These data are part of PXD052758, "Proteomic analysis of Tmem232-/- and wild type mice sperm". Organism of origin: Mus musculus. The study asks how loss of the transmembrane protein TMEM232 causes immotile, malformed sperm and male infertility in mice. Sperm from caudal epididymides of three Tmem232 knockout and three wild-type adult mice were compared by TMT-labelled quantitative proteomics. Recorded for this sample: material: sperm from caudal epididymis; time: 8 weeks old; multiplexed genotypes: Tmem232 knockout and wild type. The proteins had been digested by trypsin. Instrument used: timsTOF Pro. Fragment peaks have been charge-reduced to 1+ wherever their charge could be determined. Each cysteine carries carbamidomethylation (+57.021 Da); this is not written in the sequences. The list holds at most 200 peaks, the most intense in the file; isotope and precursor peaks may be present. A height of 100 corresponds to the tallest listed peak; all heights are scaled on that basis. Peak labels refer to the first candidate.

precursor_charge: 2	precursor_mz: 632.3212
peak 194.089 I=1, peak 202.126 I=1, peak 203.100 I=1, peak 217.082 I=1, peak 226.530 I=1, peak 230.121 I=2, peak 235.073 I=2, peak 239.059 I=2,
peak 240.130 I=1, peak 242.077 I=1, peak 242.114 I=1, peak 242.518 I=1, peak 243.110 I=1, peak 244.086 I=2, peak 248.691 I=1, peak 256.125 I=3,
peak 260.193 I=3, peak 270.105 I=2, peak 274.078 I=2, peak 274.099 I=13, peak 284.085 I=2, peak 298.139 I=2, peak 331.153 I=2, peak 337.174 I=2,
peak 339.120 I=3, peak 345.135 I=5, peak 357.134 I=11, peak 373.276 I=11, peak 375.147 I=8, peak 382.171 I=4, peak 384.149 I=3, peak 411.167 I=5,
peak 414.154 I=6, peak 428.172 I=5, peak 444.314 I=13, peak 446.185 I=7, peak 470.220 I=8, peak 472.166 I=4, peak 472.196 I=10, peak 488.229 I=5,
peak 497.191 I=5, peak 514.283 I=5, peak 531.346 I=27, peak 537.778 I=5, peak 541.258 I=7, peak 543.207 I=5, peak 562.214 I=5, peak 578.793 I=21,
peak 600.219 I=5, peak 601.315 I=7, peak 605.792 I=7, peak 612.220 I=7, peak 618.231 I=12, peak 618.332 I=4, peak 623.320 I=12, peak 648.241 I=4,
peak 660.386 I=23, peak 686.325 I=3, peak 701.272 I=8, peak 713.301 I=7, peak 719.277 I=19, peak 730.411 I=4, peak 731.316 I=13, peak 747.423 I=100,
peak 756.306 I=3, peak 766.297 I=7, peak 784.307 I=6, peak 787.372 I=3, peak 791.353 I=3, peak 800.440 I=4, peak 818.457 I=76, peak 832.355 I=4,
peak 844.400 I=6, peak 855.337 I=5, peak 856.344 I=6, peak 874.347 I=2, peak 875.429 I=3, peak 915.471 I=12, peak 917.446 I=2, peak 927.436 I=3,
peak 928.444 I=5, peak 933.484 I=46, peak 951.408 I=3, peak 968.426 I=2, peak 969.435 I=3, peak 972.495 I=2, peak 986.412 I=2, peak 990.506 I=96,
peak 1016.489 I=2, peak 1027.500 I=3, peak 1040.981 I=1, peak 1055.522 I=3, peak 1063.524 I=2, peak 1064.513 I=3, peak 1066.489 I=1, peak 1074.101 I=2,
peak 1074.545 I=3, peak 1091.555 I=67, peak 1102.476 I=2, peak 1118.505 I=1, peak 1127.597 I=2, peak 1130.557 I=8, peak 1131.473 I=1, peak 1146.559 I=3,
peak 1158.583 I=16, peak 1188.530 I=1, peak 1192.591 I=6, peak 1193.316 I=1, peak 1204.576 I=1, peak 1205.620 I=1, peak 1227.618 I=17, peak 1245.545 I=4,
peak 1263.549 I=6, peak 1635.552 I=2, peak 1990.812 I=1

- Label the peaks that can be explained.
    260.193 y2 +LK
  373.276 y3 +L
  444.314 y4 +A
  531.346 y5 +S
  660.386 y6 +E
  747.423 y7 +S
  818.457 y8 +A
  933.484 y9 +D
  990.506 y10 +G
  1091.555 y11 +T
  1192.591 y12 +T
  331.153 b4
  446.185 b5 +D
  800.440 y8-H2O
  915.471 y9-H2O
  972.495 y10-H2O
  1074.545 y11-NH3
  256.125 b3-H2O
  428.172 b5-H2O
  623.320 precursor-H2O^2+
  203.100 internal TT
  217.082 internal SE
  274.099 internal TGD
  345.135 internal TGDA
  375.147 internal TTGD

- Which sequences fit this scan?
  ATTGDASESALLK
Confidence: high

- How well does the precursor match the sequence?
  Using the theoretical m/z of 632.3250, one obtains an error of -6.0 ppm.

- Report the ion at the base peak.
  The ion y7 accounts for m/z 747.423: the last 7 residues (SESALLK), charge 1+.

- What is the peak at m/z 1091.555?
  The signal at m/z 1091.555 is annotated y11: the last 11 residues (TGDASESALLK), charge 1+.